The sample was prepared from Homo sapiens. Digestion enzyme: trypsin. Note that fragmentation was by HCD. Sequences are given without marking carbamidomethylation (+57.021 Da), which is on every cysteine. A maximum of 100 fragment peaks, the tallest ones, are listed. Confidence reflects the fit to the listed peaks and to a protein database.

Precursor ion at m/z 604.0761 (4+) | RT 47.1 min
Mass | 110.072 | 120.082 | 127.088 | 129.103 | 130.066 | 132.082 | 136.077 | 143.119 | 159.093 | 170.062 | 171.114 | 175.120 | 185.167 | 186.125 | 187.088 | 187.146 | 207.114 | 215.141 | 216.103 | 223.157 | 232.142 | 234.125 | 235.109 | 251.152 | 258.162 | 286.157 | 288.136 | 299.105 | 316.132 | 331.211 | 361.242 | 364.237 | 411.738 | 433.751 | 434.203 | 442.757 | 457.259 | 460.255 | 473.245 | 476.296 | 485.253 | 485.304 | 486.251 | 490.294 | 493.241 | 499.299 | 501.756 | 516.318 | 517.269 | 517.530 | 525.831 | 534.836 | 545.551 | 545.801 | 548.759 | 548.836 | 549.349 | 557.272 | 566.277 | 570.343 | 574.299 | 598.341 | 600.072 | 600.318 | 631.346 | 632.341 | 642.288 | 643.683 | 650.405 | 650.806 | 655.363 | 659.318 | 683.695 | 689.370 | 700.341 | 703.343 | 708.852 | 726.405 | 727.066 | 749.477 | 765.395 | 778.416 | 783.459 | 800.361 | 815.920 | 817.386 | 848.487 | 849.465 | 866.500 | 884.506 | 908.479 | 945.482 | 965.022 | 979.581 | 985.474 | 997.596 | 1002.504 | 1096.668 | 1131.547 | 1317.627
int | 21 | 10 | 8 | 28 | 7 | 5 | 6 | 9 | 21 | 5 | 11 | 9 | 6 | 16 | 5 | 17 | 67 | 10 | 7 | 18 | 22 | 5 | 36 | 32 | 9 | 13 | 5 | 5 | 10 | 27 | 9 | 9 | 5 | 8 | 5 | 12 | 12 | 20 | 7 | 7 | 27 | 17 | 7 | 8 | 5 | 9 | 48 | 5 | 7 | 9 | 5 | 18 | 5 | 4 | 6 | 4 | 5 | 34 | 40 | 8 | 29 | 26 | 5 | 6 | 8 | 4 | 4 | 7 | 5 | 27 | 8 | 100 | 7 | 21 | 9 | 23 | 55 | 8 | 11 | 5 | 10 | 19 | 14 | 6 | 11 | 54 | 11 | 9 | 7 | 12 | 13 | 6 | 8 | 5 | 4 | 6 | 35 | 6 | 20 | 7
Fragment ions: 175.12 = y1 +R, 232.14 = y2 +G, 331.21 = y3 +V, 460.26 = y4 +E, 574.30 = y5 +N, 703.34 = y6 +E, 817.39 = y7 +N, 945.48 = y8 +K, 473.25 = y8^2, 1002.50 = y9 +G, 501.76 = y9^2, 1131.55 = y10 +E, 566.28 = y10^2, 1317.63 = y11 +W, 659.32 = y11^2, 708.85 = y12^2 +V, 765.40 = y13^2 +I, 815.92 = y14^2 +T, 908.48 = y16^2 +GK, 965.02 = y17^2 +I, 643.68 = y17^3, 689.37 = y18^3 +H, 727.07 = y19^3 +L, 545.55 = y19^4, 235.11 = b2 +SF, 485.25 = b4 +LH, 598.34 = b5 +I, 655.36 = b6 +G, 783.46 = b7 +K, 884.51 = b8 +T, 442.76 = b8^2, 997.60 = b9 +I, 499.30 = b9^2, 1096.67 = b10 +V, 548.84 = b10^2, 557.27 = y5-NH3, 800.36 = y7-NH3, 985.47 = y9-NH3, 493.24 = y9-NH3^2, 650.81 = y11-NH3^2, 700.34 = y12-NH3^2, 234.13 = b4-H2O^2, 866.50 = b8-H2O, 433.75 = b8-H2O^2, 979.58 = b9-H2O, 490.29 = b9-H2O^2, 207.11 = a2, 457.26 = a4, 570.34 = a5, 143.12 = int IG-CO, 171.11 = int IG, 186.13 = int GK, 187.15 = int TI-CO, 215.14 = int TI, 223.16 = int LH-CO, 251.15 = int LH, 258.16 = int VW-CO, 286.16 = int VW, 288.14 = int WE-CO, 316.13 = int WE, 364.24 = int LHI, 110.07 = immonium H, 120.08 = immonium F, 159.09 = immonium W, 545.80 = y19^4 M+1
Rank 1: SFLHIGKTIVWEGKNENEVGR (confidence 99%)
Calculated monoisotopic mass: 2412.2550 Da
Precursor error: +8.4 ppm
Share of listed intensity explained: 81%
Protein: GDP-mannose 4,6 dehydratase (GMDS, O60547)
Protein's organism: Homo sapiens
Neutral mass: 2412.275 Da